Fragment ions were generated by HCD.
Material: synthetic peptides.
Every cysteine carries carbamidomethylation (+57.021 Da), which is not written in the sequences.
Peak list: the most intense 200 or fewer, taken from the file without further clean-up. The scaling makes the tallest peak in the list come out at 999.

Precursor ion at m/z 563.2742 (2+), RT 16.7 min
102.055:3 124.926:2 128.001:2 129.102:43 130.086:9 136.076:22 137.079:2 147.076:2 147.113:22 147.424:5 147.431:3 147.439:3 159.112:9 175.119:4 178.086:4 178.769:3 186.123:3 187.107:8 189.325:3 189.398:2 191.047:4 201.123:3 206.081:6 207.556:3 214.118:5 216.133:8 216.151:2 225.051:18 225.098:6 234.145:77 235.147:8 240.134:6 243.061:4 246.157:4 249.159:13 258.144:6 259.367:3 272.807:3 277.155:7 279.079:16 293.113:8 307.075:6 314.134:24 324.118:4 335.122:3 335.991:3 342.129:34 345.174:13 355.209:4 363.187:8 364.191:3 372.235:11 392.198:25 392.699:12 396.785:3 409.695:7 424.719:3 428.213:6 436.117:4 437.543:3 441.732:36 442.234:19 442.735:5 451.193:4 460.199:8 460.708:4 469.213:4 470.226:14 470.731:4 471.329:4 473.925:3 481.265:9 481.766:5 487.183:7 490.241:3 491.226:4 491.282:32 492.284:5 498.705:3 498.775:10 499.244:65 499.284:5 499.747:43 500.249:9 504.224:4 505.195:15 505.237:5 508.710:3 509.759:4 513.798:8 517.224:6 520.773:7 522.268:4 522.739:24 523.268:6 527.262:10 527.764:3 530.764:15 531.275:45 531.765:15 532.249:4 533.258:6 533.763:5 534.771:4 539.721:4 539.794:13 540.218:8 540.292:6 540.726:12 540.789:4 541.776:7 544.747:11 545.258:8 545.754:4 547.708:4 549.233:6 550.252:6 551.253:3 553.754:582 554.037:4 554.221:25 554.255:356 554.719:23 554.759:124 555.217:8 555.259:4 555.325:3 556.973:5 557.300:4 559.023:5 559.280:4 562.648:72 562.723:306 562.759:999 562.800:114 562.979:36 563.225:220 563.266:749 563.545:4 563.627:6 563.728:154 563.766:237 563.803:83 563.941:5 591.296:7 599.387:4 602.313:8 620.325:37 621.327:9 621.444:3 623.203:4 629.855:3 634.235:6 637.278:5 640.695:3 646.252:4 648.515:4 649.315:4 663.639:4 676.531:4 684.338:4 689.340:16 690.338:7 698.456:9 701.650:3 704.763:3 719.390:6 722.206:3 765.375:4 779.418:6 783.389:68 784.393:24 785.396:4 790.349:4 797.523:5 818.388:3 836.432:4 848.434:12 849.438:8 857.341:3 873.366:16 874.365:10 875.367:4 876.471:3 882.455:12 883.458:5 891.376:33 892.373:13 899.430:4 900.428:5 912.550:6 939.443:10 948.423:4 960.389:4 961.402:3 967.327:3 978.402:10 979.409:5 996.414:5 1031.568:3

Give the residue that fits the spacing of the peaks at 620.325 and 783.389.
The spacing of 163.064 matches tyrosine (Y), whose residue mass is 163.063.

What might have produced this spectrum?
QDVYEKESK
Conf.: very strong

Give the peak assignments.
102.055 (imm(E)), 129.102 (y1-H2O), 130.086 (y1-NH3), 136.076 (imm(Y)), 137.079 (imm(Y)+i), 147.113 (y1), 216.133 (y2-H2O), 234.145 (y2), 235.147 (y2+i), 345.174 (y3-H2O), 363.187 (y3), 364.191 (y3+i), 392.198 (y6(2+)), 392.699 (y6(2+)+i), 441.732 (y7(2+)), 442.234 (y7(2+)+i), 442.735 (y7(2+)+2i), 490.241 (y8-H2O(2+)), 491.282 (y4), 492.284 (y4+i), 499.244 (y8(2+)), 499.747 (y8(2+)+i), 500.249 (y8(2+)+2i), 550.252 (int(YEKE)), 551.253 (int(YEKE)+i), 602.313 (y5-H2O), 620.325 (y5), 621.327 (y5+i), 765.375 (y6-H2O), 783.389 (y6), 784.393 (y6+i), 785.396 (y6+2i), 882.455 (y7), 883.458 (y7+i)

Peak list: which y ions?
y1, y2, y3, y4, y5, y6, y7 and y8.

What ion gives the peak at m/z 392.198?
m/z 392.198 is due to y6(2+), that is, the last 6 residues (YEKESK), charge 2+.

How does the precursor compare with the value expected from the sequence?
m/z calculated: 563.2748. Resulting error: -1.0 ppm.